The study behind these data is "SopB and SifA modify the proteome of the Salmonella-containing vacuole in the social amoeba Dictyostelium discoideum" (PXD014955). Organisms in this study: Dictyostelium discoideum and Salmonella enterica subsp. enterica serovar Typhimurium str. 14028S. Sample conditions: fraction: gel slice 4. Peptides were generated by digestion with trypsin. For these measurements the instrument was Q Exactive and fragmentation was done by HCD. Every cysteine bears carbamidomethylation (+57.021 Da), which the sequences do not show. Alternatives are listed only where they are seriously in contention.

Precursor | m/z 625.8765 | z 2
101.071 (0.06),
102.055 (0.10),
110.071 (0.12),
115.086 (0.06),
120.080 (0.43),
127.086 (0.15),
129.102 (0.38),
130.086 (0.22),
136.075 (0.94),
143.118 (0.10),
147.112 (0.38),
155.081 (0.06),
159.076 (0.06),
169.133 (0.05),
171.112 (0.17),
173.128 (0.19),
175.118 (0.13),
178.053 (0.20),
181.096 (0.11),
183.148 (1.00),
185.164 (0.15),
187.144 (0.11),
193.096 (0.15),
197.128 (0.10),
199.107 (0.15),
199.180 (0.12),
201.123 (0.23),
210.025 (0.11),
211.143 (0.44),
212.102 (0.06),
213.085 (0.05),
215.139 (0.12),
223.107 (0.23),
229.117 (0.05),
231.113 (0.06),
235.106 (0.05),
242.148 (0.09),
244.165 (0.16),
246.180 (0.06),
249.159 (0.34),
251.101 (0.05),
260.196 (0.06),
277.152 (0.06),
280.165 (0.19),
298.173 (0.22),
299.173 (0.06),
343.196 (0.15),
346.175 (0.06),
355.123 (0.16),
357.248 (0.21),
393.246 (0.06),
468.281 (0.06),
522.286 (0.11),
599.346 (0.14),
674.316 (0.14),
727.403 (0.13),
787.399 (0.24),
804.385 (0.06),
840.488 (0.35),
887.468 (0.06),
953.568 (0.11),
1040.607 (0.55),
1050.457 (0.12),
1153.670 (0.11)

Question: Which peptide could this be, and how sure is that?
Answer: PLSIIQNQPIK - 99%

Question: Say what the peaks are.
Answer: 101.071 = immonium Q, 129.102 = y1-H2O, 130.086 = y1-NH3, 147.112 = y1, 183.148 = a2, 211.143 = b2, 260.196 = y2, 280.165 = b3-H2O, 298.173 = b3, 357.248 = y3, 393.246 = b4-H2O, 468.281 = y4-NH3, 599.346 = y5, 727.403 = y6, 840.488 = y7, 953.568 = y8, 1040.607 = y9, 1153.670 = y10

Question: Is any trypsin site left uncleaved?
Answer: None.

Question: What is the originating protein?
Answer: Probable serine/threonine-protein kinase mkcF (mkcF, Q55CE0, Dictyostelium discoideum), residues 59 to 69.